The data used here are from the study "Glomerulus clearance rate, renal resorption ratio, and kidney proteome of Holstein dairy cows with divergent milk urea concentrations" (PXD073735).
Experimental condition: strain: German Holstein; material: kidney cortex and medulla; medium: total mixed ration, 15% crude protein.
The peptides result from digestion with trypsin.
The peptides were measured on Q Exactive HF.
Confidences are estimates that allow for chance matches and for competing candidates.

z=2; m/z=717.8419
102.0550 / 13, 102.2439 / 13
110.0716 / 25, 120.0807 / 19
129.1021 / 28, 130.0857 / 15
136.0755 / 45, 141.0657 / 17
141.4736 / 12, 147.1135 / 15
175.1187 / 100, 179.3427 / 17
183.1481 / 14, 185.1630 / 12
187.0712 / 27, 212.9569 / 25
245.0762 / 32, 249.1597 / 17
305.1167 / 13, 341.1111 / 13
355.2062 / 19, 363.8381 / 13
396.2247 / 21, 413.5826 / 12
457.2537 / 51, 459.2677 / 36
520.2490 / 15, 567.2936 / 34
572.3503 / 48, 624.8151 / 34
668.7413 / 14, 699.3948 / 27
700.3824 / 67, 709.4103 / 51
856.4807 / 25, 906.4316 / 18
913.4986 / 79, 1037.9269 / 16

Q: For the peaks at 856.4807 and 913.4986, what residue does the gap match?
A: For a gap of 57.0179, the match is glycine (G), with residue mass 57.0215.

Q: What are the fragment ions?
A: 175.12 -> y1 +R; 459.27 -> y4 +NAV; 572.35 -> y5 +L; 709.41 -> y6 +H; 355.21 -> y6^2; 856.48 -> y7 +F; 913.50 -> y8 +G; 457.25 -> y8^2; 567.29 -> y10^2 +GY; 624.82 -> y11^2 +D; 187.07 -> b2 +GE; 341.11 -> b4-18; 245.08 -> int. ED; 102.06 -> E immonium; 110.07 -> H immonium; 120.08 -> F immonium; 136.08 -> Y immonium

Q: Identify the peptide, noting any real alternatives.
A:
- GEDGYGFHLNAVR [near certain]